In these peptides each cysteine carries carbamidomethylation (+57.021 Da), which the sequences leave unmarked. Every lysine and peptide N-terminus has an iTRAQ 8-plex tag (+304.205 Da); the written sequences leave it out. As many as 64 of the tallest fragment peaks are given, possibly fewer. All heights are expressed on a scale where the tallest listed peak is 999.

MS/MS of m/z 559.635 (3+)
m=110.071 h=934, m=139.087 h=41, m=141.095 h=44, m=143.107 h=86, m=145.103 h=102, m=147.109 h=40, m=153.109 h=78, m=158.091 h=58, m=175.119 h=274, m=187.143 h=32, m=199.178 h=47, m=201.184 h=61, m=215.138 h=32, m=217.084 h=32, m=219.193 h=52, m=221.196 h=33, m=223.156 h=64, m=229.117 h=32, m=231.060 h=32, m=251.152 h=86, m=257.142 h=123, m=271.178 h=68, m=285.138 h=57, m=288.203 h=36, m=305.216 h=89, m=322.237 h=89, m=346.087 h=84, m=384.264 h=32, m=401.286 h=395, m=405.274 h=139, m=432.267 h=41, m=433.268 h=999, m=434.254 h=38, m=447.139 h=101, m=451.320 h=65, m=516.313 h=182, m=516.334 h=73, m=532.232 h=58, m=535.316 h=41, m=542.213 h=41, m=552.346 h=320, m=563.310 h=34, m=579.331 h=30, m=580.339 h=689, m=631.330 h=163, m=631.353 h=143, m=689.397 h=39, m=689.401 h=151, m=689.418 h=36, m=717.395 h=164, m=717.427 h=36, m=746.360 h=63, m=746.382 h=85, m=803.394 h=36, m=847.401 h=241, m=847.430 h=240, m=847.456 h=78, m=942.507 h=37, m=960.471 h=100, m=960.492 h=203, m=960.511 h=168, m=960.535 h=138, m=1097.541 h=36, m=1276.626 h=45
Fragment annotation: Imm-H at 110.071 | y1-NH3+ at 158.091 | y1+ at 175.119 | int LT-CO at 187.143 | int LT at 215.138 | int TD at 217.084 | int HL-CO at 223.156 | int DL at 229.117 | int DD at 231.060 | int HL at 251.152 | y2-NH3+ at 271.178 | y2+ at 288.203 | int DDD at 346.087 | y3-NH3+ at 384.264 | y3+ at 401.286 | a1+ at 405.274 | b1+ at 433.268 | y4+ at 516.313 | a2+ at 552.346 | b2-NH3+ at 563.310 | b2+ at 580.339 | y5+ at 631.330 | a3+ at 689.401 | b3+ at 717.395 | y6+ at 746.360 | y7+ at 847.430 | y8-H2O+ at 942.507 | y8+ at 960.492 | y9+ at 1097.541 | b8+ at 1276.626
Best hit: QFHLTDDDLLR
Estimated probability: 99%
Not ruled out: none found
Mods: only the fixed ones
Matched intensity: 69%
Cleavages seen: 10 of 10
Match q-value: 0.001
Protein's organism: Felis catus

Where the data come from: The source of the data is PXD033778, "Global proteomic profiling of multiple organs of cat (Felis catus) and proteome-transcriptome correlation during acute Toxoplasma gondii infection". Sample species: Felis catus. Conditions of this sample: time: 7 days post-infection. Peptides were generated by digestion with trypsin. Measured on TripleTOF 5600.